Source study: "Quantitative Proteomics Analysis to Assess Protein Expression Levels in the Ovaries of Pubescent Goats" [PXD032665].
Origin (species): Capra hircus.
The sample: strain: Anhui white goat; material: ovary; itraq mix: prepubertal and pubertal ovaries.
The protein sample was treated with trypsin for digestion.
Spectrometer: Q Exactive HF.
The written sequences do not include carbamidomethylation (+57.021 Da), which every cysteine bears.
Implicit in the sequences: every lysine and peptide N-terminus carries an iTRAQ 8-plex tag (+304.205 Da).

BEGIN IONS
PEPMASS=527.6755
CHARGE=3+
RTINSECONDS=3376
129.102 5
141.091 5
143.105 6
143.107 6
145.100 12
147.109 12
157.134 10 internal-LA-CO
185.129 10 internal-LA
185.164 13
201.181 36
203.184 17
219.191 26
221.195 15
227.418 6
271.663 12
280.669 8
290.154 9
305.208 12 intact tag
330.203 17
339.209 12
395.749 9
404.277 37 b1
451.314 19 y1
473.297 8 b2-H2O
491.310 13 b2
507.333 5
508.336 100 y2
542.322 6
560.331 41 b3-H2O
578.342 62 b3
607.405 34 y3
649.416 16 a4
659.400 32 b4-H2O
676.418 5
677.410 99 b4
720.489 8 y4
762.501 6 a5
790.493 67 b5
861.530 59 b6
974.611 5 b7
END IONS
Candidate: VSSVLALVGK
Probability: 99%
Modified residues: only the fixed ones
Elemental formula: C58[13C]14H129N17[15N]2O19
Calculated mass: 1580.0123 Da
Precursor error: -4.8 ppm
Cleavages seen: 9 of 9
Residues whose order the peaks leave open: none